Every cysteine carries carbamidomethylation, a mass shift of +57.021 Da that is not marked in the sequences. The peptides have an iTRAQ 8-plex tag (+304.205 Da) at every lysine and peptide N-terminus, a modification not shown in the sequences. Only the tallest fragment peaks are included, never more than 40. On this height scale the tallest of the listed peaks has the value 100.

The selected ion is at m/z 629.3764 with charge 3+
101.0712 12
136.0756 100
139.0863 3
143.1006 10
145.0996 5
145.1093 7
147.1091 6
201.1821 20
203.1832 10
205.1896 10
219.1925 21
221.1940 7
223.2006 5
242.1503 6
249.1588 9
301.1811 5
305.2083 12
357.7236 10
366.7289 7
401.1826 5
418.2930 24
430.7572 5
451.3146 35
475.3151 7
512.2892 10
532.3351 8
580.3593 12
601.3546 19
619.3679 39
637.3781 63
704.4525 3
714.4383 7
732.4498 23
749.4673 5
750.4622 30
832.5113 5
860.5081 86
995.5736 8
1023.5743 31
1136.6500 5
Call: LGGSLQYILGEK
Reliability: near certain, 99%
Also possible: n/a
Modifications: only the fixed ones | Elemental formula: C72[13C]14H144N20[15N]2O24 | Monoisotopic mass: 1885.1134 Da | Precursor error: -3.2 ppm | Species: Ctenopharyngodon idella | Measured neutral mass: 1885.107 Da | Order not shown by the fragments: none
Peak labels: 101.0712 imm Q, 136.0756 imm Y, 242.1503 int LQ, 305.2083 tag ion, 366.7289 y4-18^2, 418.2930 b1, 451.3146 y1, 475.3151 b2, 532.3351 b3, 580.3593 y2, 601.3546 b4-18, 619.3679 b4, 637.3781 y3, 704.4525 a5, 714.4383 b5-18, 732.4498 b5, 750.4622 y4, 832.5113 a6, 860.5081 b6, 995.5736 a7, 1023.5743 b7, 1136.6500 b8

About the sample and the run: Digestion protease: trypsin. Data acquired on Q Exactive.